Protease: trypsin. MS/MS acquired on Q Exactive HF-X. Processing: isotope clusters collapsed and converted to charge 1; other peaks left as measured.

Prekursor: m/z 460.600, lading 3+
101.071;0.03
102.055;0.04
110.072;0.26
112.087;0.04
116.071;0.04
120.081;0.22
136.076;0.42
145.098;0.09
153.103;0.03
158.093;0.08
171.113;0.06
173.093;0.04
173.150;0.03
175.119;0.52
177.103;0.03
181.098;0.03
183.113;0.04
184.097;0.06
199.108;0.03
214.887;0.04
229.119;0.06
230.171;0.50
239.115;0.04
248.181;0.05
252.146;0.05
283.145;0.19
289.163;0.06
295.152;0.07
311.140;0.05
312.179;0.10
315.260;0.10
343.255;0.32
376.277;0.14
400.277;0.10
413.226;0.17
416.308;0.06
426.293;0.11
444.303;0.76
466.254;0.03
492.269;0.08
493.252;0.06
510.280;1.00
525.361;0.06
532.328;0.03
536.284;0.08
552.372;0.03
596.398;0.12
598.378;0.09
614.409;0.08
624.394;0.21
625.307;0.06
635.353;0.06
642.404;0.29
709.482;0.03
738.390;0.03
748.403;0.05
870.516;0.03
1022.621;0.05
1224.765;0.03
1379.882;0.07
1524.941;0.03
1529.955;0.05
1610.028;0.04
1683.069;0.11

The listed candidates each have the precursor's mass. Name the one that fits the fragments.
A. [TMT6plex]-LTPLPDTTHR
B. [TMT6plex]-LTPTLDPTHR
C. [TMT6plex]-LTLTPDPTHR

B

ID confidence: 0.99
Ion assignments:
y(4) 510.280
b(2) 444.303
y(1) 175.119
tag ion 230.171
b(1) 343.255
b(4) 642.404
imm. H 110.072
b(4)-H2O 624.394
y(3) 413.226
b(2)-H2O 426.293
y(2) 312.179
a(1) 315.260
y(4)-H2O 492.269
a(4) 614.409
y(1)-NH3 158.093
y(2)-NH3 295.152
y(5) 625.307
int. TP-CO 171.113
a(2) 416.308
y(4)-NH3 493.252
int. LD 229.119
int. TH 239.115
imm. R-NH3 112.087
int. TP 199.108
b(6) 870.516
int. TP-H2O 181.098
y(6) 738.390